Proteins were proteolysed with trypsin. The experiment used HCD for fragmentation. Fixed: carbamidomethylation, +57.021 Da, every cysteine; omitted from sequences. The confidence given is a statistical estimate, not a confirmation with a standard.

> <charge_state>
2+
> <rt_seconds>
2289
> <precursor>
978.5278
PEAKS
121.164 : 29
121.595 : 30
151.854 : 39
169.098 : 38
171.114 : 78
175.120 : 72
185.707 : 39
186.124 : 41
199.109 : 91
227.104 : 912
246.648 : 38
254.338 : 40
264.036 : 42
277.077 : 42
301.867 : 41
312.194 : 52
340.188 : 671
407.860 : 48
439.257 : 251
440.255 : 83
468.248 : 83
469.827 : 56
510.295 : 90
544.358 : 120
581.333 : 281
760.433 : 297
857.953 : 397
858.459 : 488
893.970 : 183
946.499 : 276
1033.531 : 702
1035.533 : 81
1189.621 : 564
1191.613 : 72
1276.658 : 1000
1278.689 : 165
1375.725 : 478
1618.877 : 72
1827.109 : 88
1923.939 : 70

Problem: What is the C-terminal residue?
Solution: R = arginine.

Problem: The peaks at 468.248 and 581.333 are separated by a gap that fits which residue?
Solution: Subtraction gives 113.085, which matches the residue mass of leucine or isoleucine (L/I) (113.084).

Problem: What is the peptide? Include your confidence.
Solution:
1. VAAPEIVSGVSGESEQKLR [99%]

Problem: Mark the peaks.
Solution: 175.12 [y1] | 544.36 [y4] | 760.43 [y6] | 946.50 [y8] | 1033.53 [y9] | 1189.62 [y11] | 1276.66 [y12] | 1375.73 [y13] | 857.95 [y16^2+] | 171.11 [b2] | 468.25 [b5] | 581.33 [b6] | 440.26 [a5] | 169.10 [internal-AP] | 199.11 [internal-PE-CO] | 227.10 [internal-PE] | 340.19 [internal-PEI] | 439.26 [internal-PEIV] | 858.46 [y16^2+ iso1]

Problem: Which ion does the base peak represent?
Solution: m/z 1276.658 corresponds to y12, i.e. the last 12 residues (SGVSGESEQKLR), charge 1+.

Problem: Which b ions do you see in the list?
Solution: b2, b5 and b6.

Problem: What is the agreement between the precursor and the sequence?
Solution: Against the calculated m/z of 978.5235, the error is +4.4 ppm.

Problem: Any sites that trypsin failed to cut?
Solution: The count is 1, after K17.